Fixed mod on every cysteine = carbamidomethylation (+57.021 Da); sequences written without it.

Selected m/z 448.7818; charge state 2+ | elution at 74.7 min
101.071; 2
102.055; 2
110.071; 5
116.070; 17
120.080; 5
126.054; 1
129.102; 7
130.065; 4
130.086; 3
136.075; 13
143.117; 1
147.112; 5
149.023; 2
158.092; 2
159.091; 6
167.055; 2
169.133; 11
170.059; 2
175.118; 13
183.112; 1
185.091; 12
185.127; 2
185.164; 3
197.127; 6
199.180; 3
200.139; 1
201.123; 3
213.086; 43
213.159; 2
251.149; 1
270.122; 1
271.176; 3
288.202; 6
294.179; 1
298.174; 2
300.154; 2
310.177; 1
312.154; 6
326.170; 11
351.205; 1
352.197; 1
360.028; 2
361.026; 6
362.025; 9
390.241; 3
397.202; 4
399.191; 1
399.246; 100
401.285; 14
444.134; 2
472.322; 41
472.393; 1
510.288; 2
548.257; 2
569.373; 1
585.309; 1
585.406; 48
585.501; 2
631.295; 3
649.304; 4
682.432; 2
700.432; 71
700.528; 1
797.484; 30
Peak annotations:
| m/z | ion |
|---|---|
| 175.118 | y1 |
| 288.202 | y2 |
| 401.285 | y3 |
| 472.322 | y4 |
| 585.406 | y5 |
| 700.432 | y6 |
| 797.484 | y7 |
| 399.246 | y7^2+ |
| 197.127 | b2 |
| 312.154 | b3 |
| 158.092 | y1-17 |
| 271.176 | y2-17 |
| 390.241 | y7-18^2+ |
| 169.133 | a2 |
| 185.091 | internal-PD-28 |
| 185.127 | internal-IA |
| 213.086 | internal-PD |
| 300.154 | internal-DIA |
| 326.170 | internal-PDI |
| 510.288 | internal-PDIAI |
Best match: VPDIAILR
Confidence: 99%
Modifications: none; Calculated monoisotopic mass: 895.5491 Da; Share of listed intensity explained: 75%; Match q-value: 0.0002; Protein match: Phosphoinositide phospholipase C (AXG93_815s1270, A0A176W1V0); Location: 692-699; Protein's organism: Marchantia polymorpha

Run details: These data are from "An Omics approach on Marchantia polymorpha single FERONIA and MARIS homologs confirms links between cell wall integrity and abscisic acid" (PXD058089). This one is from Marchantia polymorpha. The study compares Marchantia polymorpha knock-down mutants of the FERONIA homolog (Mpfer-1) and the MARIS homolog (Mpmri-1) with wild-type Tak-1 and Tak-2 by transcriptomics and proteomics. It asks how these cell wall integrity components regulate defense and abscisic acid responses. Peptides were generated by digestion with trypsin. Which instrument and fragmentation? Q Exactive Plus and HCD.